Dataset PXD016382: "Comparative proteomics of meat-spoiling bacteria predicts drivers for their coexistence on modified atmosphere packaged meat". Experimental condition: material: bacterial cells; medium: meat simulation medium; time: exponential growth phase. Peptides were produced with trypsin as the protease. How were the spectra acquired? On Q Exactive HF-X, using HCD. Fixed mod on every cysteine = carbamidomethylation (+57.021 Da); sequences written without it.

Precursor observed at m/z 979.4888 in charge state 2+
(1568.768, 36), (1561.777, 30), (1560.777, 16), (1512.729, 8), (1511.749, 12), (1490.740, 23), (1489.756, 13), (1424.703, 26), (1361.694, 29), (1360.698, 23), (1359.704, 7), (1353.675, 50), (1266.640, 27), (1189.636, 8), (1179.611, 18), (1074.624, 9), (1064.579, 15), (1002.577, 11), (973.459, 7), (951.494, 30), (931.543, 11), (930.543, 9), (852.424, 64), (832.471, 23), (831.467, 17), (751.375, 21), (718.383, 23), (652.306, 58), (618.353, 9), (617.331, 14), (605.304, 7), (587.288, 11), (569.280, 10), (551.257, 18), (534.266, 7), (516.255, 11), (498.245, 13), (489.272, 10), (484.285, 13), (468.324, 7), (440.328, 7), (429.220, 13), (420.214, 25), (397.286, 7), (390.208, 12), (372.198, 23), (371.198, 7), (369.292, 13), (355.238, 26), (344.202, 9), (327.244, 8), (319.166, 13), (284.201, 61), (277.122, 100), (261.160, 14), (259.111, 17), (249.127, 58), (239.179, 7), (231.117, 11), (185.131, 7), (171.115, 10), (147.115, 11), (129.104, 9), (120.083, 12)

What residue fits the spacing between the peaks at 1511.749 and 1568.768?
A difference of 57.019 is observed; it matches glycine (G), residue mass 57.021.

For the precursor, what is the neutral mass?
(m/z − 1.00728) × 2 = 1956.963 Da.

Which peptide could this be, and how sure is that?
EFIGSASSDLVTVTMTGDK
Est. probability: 99%

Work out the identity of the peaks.
immonium F (120.083); y1-H2O (129.104); y1 (147.115); a2 (249.127); b2-H2O (259.111); b2 (277.122); y3 (319.166); b3-H2O (372.198); b3 (390.208); y4 (420.214); b4-H2O (429.220); b5-H2O (516.255); b5 (534.266); y5 (551.257); b6-H2O (587.288); b6 (605.304); y6 (652.306); y7 (751.375); y8 (852.424); y9 (951.494); y10 (1064.579); y11 (1179.611); y12 (1266.640); y13 (1353.675); y14 (1424.703); y15 (1511.749); y16 (1568.768)
Further peaks fit a co-eluting peptide: LGIIAEGDDAAVITGADLNK/2 at m/z 978.53, with b2 (171.115); y2 (261.160); b3 (284.201); b4 (397.286); b5 (468.324); y4 (489.272); y6 (617.331); y7 (718.383); y8 (831.467); y9 (930.543)